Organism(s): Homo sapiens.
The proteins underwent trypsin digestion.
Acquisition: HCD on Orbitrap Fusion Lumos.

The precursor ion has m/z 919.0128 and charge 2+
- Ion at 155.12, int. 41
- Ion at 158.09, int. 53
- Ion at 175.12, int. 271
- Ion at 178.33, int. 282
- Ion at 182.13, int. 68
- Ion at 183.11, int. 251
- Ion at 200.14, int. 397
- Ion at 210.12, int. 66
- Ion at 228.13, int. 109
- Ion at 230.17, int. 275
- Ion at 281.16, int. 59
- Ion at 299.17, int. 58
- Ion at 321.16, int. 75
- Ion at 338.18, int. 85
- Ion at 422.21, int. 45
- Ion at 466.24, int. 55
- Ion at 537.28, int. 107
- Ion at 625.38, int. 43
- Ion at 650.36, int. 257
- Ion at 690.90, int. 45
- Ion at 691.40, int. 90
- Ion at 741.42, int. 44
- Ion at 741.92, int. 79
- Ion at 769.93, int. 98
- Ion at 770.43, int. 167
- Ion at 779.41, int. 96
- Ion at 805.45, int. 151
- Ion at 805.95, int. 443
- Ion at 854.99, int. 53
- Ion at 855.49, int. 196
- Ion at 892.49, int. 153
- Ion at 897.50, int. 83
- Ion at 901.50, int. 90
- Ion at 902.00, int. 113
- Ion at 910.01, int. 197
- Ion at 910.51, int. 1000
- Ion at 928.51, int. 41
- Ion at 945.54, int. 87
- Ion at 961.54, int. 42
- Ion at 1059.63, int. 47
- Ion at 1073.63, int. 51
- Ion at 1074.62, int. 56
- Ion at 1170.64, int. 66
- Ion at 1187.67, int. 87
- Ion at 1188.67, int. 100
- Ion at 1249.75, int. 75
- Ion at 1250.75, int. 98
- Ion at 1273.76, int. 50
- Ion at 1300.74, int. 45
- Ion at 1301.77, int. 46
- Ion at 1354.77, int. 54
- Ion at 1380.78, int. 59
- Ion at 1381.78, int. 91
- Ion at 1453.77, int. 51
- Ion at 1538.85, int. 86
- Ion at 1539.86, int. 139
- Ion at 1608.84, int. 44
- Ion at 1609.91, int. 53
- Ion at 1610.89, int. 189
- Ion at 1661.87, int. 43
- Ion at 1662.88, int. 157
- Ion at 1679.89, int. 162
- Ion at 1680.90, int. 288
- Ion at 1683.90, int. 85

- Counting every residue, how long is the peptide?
  14 residues.

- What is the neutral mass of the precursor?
  A neutral mass of 1836.011 Da follows from (m/z − 1.00728) × 2.

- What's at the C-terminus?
  That is arginine (R).

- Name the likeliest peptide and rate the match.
  - QVAGTMK(tmt)LELAQYR [99%]

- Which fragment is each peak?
  158.09 -> y1-17; 175.12 -> y1; 200.14 -> a2; 210.12 -> b2-18; 228.13 -> b2; 230.17 -> whole tag; 281.16 -> b3-18; 299.17 -> b3; 321.16 -> y2-17; 338.18 -> y2; 466.24 -> y3; 537.28 -> y4; 625.38 -> y8^2; 650.36 -> y5; 690.90 -> y9^2; 741.42 -> y10^2; 741.92 -> b12-17^2; 769.93 -> y11^2; 770.43 -> y11^2+i; 779.41 -> y6; 805.45 -> y12^2; 854.99 -> y13^2; 892.49 -> y7; 910.01 -> p-18^2; 910.51 -> p-17^2; 928.51 -> b7-17; 945.54 -> b7; 1170.64 -> b9-17; 1187.67 -> b9; 1188.67 -> b9+i; 1249.75 -> y8; 1250.75 -> y8+i; 1300.74 -> b10; 1354.77 -> b11-17; 1380.78 -> y9; 1381.78 -> y9+i; 1538.85 -> y11; 1539.86 -> y11+i; 1609.91 -> y12

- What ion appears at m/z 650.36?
  That's y5 at m/z 650.36, in other words the last 5 residues (LAQYR), charge 1+.